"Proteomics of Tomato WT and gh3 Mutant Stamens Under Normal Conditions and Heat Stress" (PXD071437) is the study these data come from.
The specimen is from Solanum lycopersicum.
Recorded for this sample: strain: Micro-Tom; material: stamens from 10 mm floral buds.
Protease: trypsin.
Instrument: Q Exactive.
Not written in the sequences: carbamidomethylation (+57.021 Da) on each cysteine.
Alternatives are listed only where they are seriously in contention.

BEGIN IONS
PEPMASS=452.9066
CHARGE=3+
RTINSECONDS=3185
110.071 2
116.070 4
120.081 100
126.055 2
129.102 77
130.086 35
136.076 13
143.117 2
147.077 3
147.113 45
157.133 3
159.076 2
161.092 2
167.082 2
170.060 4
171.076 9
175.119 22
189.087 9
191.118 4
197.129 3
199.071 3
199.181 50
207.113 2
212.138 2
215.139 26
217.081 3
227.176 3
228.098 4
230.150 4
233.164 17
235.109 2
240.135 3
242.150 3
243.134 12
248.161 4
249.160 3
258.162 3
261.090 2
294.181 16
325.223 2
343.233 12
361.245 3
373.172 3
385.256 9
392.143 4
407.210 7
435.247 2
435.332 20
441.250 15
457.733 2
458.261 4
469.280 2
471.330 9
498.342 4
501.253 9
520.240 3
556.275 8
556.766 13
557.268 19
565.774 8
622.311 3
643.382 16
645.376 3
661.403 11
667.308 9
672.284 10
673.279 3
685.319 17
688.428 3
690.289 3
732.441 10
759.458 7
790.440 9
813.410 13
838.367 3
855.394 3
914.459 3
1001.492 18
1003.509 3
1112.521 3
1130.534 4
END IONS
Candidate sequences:
1. IIESTKEDFFK | 99%
Mods: none | Chemical formula: C63H97N13O20 | Calculated monoisotopic mass: 1355.6973 Da | Matched intensity: 66% | Cleavages seen: 10 of 10 | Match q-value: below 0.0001 | Organism: Solanum lycopersicum | Stretches of unproven order: none
Peaks accounted for:
ion	m/z
y1	147.113
y2	294.181
y3	441.250
y4	556.275
y5	685.319
y6	813.410
y6²⁺	407.210
y7	914.459
y7²⁺	457.733
y8	1001.492
y8²⁺	501.253
y9	1130.534
y9²⁺	565.774
y10²⁺	622.311
b2	227.176
y1-H2O	129.102
y1-NH3	130.086
y5-H2O	667.308
y9-H2O	1112.521
y9-H2O²⁺	556.766
a2	199.181
internal ST-CO	161.092
internal ST-H2O	171.076
internal ST	189.087
internal ES-H2O	199.071
internal TK-H2O	212.138
internal IE-CO	215.139
internal ES	217.081
internal TK	230.150
internal IE	243.134
internal KED	373.172
internal EDF	392.143
internal KEDF	520.240
immonium F	120.081